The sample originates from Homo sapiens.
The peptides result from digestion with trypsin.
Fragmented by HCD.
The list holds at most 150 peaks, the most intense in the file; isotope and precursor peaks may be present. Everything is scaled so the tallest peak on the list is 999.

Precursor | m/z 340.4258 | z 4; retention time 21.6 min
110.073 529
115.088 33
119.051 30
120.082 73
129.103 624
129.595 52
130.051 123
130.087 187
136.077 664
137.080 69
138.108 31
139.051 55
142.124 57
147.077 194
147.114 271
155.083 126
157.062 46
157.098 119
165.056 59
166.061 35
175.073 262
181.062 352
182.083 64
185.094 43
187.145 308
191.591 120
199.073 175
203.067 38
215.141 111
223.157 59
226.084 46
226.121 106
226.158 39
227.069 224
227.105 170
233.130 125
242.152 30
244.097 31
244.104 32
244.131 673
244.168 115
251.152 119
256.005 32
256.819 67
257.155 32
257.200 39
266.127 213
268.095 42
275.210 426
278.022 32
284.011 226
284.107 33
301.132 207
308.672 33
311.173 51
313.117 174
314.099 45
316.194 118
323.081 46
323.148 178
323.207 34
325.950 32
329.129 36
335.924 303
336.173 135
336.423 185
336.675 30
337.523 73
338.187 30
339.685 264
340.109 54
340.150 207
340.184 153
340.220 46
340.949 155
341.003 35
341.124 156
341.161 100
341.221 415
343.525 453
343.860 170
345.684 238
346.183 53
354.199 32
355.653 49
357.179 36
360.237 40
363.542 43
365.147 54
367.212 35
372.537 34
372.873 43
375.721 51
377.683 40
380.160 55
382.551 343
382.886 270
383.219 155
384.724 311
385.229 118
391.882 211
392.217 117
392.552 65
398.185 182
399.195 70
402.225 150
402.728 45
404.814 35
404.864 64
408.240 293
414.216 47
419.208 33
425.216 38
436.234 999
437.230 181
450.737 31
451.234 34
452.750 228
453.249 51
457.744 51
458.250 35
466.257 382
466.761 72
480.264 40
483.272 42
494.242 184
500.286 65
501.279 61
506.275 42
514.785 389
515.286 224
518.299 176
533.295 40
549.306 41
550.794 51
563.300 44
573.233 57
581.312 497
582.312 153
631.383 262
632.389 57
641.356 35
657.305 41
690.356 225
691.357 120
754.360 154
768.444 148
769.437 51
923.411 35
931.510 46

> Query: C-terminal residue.
That is lysine (K).

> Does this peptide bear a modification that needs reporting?
No.

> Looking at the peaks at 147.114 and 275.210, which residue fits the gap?
The difference is 128.096, which corresponds to lysine (K), residue mass 128.095.

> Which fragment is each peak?
y1 147.114; y2 275.210; y2++ 138.108; y4 518.299; y5 631.383; y5++ 316.194; y6 768.444; y6++ 384.724; y6+++ 256.819; y7 931.510; y7++ 466.257; y7+++ 311.173; y8++ 514.785; y8+++ 343.525; y9+++ 372.537; b2 244.097; b10+++ 404.864; y1-H2O 129.103; y1-NH3 130.087; y2-H2O 257.200; y2-NH3++ 129.595; y4-H2O 500.286; y6-H2O++ 375.721; y7-NH3++ 457.744; y8-NH3++ 506.275; b2-H2O 226.084; b2-NH3 227.069; b3-H2O 313.117; b3-NH3 314.099; b5-H2O 573.233; b6-H2O++ 355.653; p-H2O++++ 335.924; p-NH3++++ 336.173; int(LQD) 357.179; int(PYH) 398.185; int(YHL) 414.216; int(HLQD) 494.242; int(PYHLQD) 754.360; imm. H 110.073; imm. Y 136.077; imm. Y isotope 137.080; y6+++ isotope 257.155; p-NH3++++ isotope 336.423; p-NH3++++ 2nd isotope 336.675; y8+++ isotope 343.860; y9+++ isotope 372.873; y6++ isotope 385.229; y7++ isotope 466.761; y8++ isotope 515.286; y5 isotope 632.389

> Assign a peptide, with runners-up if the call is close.
QDSPYHLQDKK - 0.99

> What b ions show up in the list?
b2 and b10.